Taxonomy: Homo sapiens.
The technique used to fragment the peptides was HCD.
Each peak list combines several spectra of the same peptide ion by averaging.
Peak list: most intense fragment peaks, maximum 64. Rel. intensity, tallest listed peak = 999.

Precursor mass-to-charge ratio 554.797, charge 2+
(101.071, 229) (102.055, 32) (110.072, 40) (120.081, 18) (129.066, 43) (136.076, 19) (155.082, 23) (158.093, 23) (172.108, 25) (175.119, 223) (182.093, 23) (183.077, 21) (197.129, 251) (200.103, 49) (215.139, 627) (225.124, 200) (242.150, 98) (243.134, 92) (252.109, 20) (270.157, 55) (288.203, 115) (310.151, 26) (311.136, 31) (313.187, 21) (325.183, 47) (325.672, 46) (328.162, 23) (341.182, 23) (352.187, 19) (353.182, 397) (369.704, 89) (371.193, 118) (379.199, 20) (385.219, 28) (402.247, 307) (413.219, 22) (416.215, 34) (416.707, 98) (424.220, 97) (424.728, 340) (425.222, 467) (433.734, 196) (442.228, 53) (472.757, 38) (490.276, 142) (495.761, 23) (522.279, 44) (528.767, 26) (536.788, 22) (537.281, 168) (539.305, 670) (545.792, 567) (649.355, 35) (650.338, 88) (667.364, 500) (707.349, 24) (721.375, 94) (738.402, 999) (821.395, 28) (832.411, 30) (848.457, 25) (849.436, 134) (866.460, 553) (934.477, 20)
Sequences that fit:
#1 ELQAQHNLR - 99%
Modifications: none; Formula: C46H77N17O15; Bonds covered: 8 of 8; Order not fixed by the main ion series: none
Marked peaks:
- 101.071: immonium Q
- 102.055: a1
- 110.072: immonium H
- 158.093: y1-NH3
- 172.108: internal QA-CO
- 175.119: y1
- 200.103: internal QA
- 215.139: a2
- 225.124: b2-H2O
- 242.150: internal LQ
- 243.134: b2
- 252.109: internal HN
- 270.157: y4(2+)
- 288.203: y2
- 313.187: internal LQA
- 325.672: y5-NH3(2+)
- 328.162: internal QAQ
- 353.182: b3-H2O
- 369.704: y6(2+)
- 371.193: b3
- 385.219: y3-NH3
- 402.247: y3
- 424.220: b4-H2O
- 425.222: y7-NH3(2+)
- 433.734: y7(2+)
- 442.228: b4
- 490.276: y8(2+)
- 522.279: y4-NH3
- 539.305: y4
- 545.792: parent-H2O(2+)
- 650.338: y5-NH3
- 667.364: y5
- 707.349: b6
- 721.375: y6-NH3
- 738.402: y6
- 821.395: b7
- 849.436: y7-NH3
- 866.460: y7
- 934.477: b8